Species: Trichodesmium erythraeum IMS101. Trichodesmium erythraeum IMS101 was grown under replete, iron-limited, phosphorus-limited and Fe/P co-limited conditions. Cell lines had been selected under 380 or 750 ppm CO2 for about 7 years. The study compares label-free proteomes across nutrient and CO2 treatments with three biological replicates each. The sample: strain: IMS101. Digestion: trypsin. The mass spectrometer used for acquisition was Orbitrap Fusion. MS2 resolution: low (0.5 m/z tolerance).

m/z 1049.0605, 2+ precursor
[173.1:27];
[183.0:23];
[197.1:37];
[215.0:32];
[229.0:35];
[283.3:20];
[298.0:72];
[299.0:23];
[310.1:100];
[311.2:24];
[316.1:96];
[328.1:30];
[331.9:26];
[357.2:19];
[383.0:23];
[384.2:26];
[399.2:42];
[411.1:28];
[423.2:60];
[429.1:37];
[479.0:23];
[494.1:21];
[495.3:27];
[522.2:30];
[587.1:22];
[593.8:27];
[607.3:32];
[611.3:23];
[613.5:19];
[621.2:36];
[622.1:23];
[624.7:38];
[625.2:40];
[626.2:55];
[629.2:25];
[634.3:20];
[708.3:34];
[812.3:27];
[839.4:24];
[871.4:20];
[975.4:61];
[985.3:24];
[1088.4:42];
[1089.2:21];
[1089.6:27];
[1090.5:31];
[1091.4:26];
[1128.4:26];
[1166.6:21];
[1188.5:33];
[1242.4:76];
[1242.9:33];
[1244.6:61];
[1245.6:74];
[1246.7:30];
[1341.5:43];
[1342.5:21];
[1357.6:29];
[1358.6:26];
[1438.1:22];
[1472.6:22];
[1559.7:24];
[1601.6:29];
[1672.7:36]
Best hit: LDSIITLVDAANYSVDLFK, secure, 99%
Molecular formula: C96H153N21O31
Theoretical neutral mass: 2096.1041 Da
Precursor mass error: +1.1 ppm
Matched intensity: 29%
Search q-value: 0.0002
Taxon: Trichodesmium erythraeum
Precursor neutral mass: 2096.106 Da
Interpreted peaks:
229.0 b2+
298.0 b3-H2O+
316.1 b3+
411.1 b4-H2O+
429.1 b4+
522.2 y4+
621.2 y5+
625.2 b6-H2O+
708.3 y6+
871.4 y7+
985.3 y8+
1242.4 y11+
1341.5 y12+
1342.5 y12+ isotope
1672.7 b16-H2O+